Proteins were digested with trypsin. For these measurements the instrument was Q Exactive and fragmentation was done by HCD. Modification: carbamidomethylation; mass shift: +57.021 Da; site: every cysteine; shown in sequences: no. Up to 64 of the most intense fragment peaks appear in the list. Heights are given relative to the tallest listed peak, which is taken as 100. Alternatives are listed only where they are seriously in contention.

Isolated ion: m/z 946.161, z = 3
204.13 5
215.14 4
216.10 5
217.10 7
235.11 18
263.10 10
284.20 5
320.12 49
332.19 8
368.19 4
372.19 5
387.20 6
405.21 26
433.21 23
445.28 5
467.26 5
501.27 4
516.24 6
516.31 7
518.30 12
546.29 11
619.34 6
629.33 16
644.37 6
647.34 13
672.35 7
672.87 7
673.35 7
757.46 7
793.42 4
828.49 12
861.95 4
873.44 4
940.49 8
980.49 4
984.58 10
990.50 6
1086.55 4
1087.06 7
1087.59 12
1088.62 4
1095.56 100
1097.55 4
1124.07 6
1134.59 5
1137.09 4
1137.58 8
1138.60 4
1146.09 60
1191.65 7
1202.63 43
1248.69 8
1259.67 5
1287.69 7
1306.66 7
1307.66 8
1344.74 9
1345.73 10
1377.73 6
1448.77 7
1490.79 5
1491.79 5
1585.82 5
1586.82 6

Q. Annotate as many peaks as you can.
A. 204.13 [y2 +GK], 332.19 [y3 +Q], 445.28 [y4 +L], 516.31 [y5 +A], 644.37 [y6 +Q], 757.46 [y7 +L], 828.49 [y8 +A], 984.58 [y10 +GV], 1248.69 [y12 +TY], 1377.73 [y13 +E], 1448.77 [y14 +A], 1585.82 [y15 +H], 793.42 [y15^2], 861.95 [y16^2 +H], 990.50 [y18^2 +EQ], 1095.56 [y20^2 +PI], 1146.09 [y21^2 +T], 1202.63 [y22^2 +L], 1287.69 [y24^2 +GL], 263.10 [b2 +N[+0.9840]F], 320.12 [b3 +G], 433.21 [b4 +L], 546.29 [b5 +L], 647.34 [b6 +T], 1086.55 [y20-18^2], 1087.06 [y20-17^2], 1137.09 [y21-18^2], 1137.58 [y21-17^2], 629.33 [b6-18], 1097.55 [b10-17], 235.11 [a2], 405.21 [a4], 518.30 [a5], 619.34 [a6], 940.49 [prec-17^3], 215.14 [internal-LT], 284.20 [internal-GLL], 1586.82 [y15 M+1]

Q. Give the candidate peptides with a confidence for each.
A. N[+0.9840]FGLLTPIEQHHAETYGVALQALQGK
Reliability: very high, 98%

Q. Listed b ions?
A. b2, b3, b4, b5 and b6.

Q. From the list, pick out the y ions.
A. y2, y3, y4, y5, y6, y7, y8, y10, y12, y13, y14, y15, y16, y18, y20, y21, y22 and y24.